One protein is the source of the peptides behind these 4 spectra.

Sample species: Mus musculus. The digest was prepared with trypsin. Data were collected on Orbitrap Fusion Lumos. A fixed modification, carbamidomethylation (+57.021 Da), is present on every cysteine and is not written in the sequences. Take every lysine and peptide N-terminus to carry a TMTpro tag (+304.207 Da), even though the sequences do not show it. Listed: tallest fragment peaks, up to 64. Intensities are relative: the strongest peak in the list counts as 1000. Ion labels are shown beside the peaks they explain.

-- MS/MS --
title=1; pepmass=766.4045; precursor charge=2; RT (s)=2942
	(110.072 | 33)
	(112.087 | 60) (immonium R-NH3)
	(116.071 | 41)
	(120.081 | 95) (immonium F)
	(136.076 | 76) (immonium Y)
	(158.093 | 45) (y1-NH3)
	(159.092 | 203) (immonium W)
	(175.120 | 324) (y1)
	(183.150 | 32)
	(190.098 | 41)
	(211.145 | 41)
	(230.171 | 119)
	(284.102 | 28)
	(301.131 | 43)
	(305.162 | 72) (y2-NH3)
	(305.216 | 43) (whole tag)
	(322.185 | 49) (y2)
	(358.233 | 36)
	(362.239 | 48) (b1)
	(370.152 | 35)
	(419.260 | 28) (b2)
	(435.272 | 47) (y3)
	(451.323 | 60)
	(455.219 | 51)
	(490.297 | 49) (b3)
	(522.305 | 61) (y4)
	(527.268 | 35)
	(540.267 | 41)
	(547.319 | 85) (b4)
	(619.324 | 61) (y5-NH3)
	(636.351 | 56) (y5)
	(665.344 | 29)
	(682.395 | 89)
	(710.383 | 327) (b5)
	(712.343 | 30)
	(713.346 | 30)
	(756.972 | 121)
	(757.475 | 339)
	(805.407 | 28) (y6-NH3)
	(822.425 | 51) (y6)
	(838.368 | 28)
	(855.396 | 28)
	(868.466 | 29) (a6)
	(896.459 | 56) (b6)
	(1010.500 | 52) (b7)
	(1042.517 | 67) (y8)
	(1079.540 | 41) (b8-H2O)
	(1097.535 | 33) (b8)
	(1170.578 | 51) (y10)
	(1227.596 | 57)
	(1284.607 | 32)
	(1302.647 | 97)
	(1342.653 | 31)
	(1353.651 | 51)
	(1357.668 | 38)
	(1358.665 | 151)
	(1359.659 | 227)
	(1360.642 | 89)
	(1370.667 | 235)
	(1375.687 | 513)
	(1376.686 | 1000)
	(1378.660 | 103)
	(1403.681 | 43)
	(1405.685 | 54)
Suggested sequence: GGAGYWNSLFR [99%]

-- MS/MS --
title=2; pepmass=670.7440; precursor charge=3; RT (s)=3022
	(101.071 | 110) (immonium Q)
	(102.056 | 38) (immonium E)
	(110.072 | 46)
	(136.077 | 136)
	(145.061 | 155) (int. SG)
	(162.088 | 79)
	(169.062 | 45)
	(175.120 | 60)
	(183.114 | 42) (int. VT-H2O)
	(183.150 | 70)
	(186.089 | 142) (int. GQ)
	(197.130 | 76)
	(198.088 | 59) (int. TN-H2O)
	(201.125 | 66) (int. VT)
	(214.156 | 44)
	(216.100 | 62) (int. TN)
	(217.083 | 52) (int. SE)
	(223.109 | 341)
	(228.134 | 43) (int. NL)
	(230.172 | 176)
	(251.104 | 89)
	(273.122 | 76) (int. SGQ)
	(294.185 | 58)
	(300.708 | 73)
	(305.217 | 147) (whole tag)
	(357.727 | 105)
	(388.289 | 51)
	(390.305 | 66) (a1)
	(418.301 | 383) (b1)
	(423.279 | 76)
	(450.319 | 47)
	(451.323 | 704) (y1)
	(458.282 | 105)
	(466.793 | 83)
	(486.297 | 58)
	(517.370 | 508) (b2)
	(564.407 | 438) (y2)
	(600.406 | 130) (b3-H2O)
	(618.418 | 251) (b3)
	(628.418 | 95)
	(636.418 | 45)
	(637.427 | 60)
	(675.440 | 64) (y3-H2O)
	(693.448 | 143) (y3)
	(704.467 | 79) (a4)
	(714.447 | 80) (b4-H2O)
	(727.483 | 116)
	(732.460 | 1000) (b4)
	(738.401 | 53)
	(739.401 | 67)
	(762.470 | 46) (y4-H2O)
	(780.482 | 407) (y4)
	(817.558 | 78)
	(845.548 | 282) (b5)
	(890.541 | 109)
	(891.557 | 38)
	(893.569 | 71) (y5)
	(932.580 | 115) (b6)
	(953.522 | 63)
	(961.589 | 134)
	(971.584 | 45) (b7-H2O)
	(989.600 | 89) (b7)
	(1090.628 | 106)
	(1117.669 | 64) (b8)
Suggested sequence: LVTNLSGQLSELK [99%]

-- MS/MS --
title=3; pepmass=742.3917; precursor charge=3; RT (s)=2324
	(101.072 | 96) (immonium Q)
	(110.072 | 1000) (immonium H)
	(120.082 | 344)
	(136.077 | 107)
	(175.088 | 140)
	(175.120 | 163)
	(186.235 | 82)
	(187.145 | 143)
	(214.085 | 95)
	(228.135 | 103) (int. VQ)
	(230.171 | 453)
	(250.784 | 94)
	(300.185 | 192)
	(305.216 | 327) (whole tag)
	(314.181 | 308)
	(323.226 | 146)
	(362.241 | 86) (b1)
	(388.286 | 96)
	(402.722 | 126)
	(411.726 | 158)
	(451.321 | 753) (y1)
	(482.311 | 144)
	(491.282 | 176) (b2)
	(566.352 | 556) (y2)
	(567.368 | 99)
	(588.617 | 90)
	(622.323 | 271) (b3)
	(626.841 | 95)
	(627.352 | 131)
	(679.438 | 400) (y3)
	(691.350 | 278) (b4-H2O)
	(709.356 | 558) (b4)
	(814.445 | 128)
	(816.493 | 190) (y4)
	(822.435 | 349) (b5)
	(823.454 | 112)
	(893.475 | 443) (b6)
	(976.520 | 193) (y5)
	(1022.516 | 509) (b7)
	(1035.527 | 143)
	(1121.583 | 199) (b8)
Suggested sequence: GEMSLAEVQCHLDK [99%]

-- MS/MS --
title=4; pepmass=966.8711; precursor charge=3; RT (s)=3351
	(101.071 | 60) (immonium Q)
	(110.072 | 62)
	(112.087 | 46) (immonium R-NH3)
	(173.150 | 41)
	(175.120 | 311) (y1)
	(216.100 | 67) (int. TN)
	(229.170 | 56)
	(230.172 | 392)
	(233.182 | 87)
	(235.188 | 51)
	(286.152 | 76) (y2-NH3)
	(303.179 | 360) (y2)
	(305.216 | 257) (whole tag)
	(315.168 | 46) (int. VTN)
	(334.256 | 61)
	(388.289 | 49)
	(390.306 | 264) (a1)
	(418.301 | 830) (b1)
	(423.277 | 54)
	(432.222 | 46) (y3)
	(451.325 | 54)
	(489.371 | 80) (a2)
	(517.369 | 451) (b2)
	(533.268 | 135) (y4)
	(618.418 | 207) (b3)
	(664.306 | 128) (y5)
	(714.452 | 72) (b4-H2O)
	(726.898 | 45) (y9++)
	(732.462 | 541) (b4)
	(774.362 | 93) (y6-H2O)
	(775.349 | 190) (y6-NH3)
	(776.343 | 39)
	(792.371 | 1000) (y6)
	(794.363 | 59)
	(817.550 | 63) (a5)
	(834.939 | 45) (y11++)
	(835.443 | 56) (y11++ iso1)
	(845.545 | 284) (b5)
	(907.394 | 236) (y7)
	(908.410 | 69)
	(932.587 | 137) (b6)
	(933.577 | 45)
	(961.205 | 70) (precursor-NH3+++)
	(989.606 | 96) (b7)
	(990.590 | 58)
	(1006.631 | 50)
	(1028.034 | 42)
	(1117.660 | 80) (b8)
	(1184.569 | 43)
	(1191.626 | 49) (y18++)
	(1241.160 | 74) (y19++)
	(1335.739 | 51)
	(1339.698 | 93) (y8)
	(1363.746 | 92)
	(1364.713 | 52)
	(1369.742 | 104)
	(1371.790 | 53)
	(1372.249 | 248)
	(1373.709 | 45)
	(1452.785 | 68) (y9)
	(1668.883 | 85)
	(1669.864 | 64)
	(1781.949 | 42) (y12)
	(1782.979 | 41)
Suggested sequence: LVTNLSGQLSELKDQMTEQR [99%]

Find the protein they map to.
Inositol 1,4,5-trisphosphate-gated calcium channel ITPR1 (Itpr1, P11881).